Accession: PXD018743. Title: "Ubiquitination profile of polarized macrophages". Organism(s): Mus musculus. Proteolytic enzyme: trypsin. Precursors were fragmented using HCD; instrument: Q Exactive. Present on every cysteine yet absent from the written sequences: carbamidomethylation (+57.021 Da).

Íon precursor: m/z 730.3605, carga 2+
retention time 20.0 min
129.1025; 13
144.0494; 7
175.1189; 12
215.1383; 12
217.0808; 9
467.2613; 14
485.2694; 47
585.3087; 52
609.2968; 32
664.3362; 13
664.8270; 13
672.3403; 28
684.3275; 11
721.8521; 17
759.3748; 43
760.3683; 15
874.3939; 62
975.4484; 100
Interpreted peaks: 175.1189 is y1, 215.1383 is a2, 217.0808 is internal-TD, 467.2613 is b3-H2O, 485.2694 is b3, 585.3087 is y5, 609.2968 is y10++, 672.3403 is y6, 721.8521 is precursor-NH3++, 759.3748 is y7, 874.3939 is y8, 975.4484 is y9
Suggested sequence: ELK[GG]TDSSPNQAR
Match probability: 0.99
Other candidates: -
PTMs: a diglycine remnant of ubiquitin on K3 | Intensity explained: 86% | Bond coverage: 7 of 11 | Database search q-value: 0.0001 | Source protein: Polypyrimidine tract-binding protein 1 (Ptbp1, P17225) | Position in protein: 134-145 | Taxon: Mus musculus | Neutral mass: 1458.706 Da | Residues whose order the peaks leave open: E1-L2, P8-A11